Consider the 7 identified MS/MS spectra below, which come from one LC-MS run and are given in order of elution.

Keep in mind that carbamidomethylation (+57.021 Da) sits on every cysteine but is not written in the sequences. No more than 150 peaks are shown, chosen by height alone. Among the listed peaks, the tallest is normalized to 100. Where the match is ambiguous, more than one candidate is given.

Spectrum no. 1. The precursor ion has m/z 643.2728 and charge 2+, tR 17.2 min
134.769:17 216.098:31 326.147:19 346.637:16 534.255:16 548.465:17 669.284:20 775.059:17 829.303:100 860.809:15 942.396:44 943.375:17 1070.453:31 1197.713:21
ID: NTQICCYNGR
Reliability: 90%
Mass error: -2.2 ppm
Peak identities: 669.28 y5, 829.30 y6, 942.40 y7, 1070.45 y8, 216.10 b2, 326.15 b3-H2O

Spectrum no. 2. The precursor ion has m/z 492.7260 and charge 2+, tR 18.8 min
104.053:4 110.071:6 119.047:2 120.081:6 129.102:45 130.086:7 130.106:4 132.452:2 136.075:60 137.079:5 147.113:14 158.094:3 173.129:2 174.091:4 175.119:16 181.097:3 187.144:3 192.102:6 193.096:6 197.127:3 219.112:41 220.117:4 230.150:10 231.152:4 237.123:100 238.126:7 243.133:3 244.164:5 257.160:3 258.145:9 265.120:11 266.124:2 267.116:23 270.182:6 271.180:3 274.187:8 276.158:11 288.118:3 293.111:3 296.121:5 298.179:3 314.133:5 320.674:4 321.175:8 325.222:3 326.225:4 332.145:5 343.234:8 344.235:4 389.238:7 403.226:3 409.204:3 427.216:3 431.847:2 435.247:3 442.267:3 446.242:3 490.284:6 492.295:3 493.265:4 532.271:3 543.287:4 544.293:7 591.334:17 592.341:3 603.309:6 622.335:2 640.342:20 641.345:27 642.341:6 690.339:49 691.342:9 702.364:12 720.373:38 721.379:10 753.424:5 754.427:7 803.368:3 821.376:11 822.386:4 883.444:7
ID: YMSAEEVR
Reliability: 99%
Mass error: -0.8 ppm
Peak identities: 175.12 y1, 274.19 y2, 403.23 y3, 532.27 y4, 603.31 y5, 690.34 y6, 821.38 y7, 158.09 y1-NH3, 257.16 y2-NH3, 803.37 y7-H2O, 267.12 a2, 288.12 int. SAE, 104.05 imm M, 136.08 imm Y, 137.08 imm Y 13C, 691.34 y6 13C, 822.39 y7 13C
Looks chimeric with: TKLPPGVDR (2+), giving 230.15 b2, 343.23 b3, 543.29 y5, 640.34 y6, 753.42 y7

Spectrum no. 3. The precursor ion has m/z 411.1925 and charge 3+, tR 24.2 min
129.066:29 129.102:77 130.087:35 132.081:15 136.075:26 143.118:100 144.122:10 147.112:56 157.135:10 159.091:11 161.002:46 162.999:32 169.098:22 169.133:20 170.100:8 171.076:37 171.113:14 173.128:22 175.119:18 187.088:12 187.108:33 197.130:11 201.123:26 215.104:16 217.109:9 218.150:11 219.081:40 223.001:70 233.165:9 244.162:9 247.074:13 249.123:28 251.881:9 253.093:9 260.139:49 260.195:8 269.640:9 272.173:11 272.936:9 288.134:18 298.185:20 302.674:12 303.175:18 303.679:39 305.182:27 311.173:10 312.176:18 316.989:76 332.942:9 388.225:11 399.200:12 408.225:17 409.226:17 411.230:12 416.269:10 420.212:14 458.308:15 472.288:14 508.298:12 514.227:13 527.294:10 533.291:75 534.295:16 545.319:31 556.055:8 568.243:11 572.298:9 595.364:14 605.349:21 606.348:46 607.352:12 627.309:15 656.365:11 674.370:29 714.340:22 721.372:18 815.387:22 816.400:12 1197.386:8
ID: GIDMTSLDHDK
Reliability: 99%
Mass error: +0.5 ppm
Peak identities: 147.11 y1, 399.20 y3, 514.23 y4, 627.31 y5, 714.34 y6, 815.39 y7, 171.11 b2, 129.10 y1-H2O, 130.09 y1-NH3, 143.12 a2, 144.12 a2 13C

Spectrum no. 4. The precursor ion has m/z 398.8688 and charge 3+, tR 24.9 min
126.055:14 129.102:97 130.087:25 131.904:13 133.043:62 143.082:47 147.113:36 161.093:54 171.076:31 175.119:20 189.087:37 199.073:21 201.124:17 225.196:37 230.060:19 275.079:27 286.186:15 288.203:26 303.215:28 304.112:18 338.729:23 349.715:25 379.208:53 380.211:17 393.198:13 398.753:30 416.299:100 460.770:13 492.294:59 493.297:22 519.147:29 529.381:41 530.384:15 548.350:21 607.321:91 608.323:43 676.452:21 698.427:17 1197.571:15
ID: CNEDFLLRK
Reliability: 99%
Mass error: -1.4 ppm
Peak identities: 147.11 y1, 303.22 y2, 416.30 y3, 529.38 y4, 676.45 y5, 338.73 y5 2+, 460.77 y7 2+, 275.08 b2, 519.15 b4, 129.10 y1-H2O, 130.09 y1-NH3, 286.19 y2-NH3, 133.04 a1, 393.20 precursor-NH3 3+, 530.38 y4 13C

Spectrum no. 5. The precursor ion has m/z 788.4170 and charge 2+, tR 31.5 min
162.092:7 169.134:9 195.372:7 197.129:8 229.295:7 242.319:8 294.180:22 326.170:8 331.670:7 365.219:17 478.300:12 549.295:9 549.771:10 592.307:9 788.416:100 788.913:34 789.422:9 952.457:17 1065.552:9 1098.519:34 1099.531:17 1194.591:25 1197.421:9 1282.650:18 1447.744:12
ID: KGPVELTEEDIAFK
Reliability: 99%
Mass error: +0.2 ppm
Peak identities: 294.18 y2, 365.22 y3, 478.30 y4, 952.46 y8, 1065.55 y9, 1194.59 y10, 1447.74 y13, 1098.52 b10, 549.77 b10 2+, 1282.65 b12, 788.42 precursor 2+, 169.13 int. PV-CO, 197.13 int. PV, 326.17 int. PVE, 788.91 precursor 2+ 13C, 789.42 precursor 2+ 13C2, 1099.53 b10 13C

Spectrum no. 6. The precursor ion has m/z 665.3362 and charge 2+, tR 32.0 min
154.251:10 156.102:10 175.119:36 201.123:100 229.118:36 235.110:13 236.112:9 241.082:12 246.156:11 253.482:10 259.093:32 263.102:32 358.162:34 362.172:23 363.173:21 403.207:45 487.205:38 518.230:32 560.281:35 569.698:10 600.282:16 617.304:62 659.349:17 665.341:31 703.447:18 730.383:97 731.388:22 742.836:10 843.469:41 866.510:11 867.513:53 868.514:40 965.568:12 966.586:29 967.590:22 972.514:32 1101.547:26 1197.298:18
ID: DIEEIIVDNNR
Reliability: 99%
Mass error: +0.5 ppm
Peak identities: 175.12 y1, 403.21 y3, 518.23 y4, 617.30 y5, 730.38 y6, 843.47 y7, 972.51 y8, 1101.55 y9, 229.12 b2, 358.16 b3, 487.21 b4, 600.28 b5, 201.12 a2, 665.34 precursor 2+, 241.08 int. EE-H2O, 259.09 int. EE, 731.39 y6 13C

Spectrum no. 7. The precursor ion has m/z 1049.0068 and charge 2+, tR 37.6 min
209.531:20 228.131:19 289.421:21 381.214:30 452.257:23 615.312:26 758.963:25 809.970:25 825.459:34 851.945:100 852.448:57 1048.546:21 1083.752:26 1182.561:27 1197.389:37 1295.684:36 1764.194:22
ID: AYCPPNVIENNPIYAYAK
Reliability: 90%
Mass error: -2.2 ppm
Peak identities: 381.21 y3, 452.26 y4, 615.31 y5, 825.46 y7, 1182.56 y10, 1295.68 y11, 851.95 y15 2+, 852.45 y15 2+ 13C

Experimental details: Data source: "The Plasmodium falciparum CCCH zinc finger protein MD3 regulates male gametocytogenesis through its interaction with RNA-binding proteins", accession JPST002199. The study asks how the CCCH zinc finger protein MD3 controls male gametocyte development in Plasmodium falciparum. Proximity labelling (BioID) of MD3 in gametocytes, followed by mass spectrometry of the biotinylated proteins, was used to map its interaction network. The sample: organism: Plasmodium falciparum. The digestion used trypsin. Peptides were fragmented with HCD.